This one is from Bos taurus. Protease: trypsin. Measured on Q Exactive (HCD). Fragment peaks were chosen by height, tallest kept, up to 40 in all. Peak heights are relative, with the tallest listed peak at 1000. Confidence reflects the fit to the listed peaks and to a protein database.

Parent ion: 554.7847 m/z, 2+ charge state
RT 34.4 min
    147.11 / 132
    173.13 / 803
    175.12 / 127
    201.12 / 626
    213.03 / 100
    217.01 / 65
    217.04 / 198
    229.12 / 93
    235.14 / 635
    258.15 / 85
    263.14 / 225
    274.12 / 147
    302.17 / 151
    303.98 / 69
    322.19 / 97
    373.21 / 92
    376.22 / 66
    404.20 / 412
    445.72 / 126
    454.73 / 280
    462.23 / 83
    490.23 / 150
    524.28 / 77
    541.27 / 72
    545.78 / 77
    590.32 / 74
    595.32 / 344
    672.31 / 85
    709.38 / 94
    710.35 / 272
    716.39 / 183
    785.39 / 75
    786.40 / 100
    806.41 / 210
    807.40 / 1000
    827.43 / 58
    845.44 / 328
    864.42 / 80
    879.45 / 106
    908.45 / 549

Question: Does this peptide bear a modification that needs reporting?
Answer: No, none.

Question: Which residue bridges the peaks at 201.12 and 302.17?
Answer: That is a gap of 101.05, so it matches threonine (T) (residue mass 101.05).

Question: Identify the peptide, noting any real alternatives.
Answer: TVTPDASVYR
Match probability: 99%

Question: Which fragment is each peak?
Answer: 175.12 = y1 | 524.28 = y4 | 595.32 = y5 | 710.35 = y6 | 807.40 = y7 | 404.20 = y7++ | 908.45 = y8 | 454.73 = y8++ | 201.12 = b2 | 302.17 = b3 | 672.31 = b7 | 445.72 = y8-H2O++ | 173.13 = a2 | 545.78 = prec-H2O++ | 235.14 = VY-CO internal | 258.15 = ASV internal | 263.14 = VY internal

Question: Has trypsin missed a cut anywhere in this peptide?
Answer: No site was missed.

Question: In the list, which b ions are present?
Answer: b2, b3 and b7.

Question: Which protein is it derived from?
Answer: TBC1 domain family member 24 (TBC1D24, Q29RJ2), residues 66 to 75.